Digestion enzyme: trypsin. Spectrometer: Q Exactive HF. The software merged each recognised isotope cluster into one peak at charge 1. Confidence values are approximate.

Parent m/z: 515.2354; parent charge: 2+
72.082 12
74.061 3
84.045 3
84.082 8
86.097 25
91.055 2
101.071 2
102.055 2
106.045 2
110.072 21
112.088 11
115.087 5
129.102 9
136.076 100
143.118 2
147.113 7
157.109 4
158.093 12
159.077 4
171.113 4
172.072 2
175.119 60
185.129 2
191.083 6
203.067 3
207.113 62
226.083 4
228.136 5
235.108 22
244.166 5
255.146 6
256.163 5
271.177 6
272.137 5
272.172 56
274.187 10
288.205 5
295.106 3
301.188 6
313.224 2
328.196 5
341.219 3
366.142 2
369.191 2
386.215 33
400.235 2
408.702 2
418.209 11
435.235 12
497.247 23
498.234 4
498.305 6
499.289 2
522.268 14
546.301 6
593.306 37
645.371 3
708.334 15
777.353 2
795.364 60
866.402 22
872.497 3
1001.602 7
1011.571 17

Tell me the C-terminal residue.
The residue is arginine (R).

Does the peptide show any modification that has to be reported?
No, none to report.

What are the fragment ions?
136.076 -> Imm-Y, 207.113 -> a2, 795.364 -> y7, 175.119 -> y1, 593.306 -> y5, 866.402 -> y8, 235.108 -> b2, 708.334 -> y6, 522.268 -> y4, 158.093 -> y1-NH3, 435.235 -> y3, 112.088 -> Imm-R-NH3, 418.209 -> y3-NH3, 157.109 -> y1-H2O, 159.077 -> int AS, 203.067 -> int SD, 777.353 -> y7-H2O

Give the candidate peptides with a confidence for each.
1. YASDASPYR: 0.98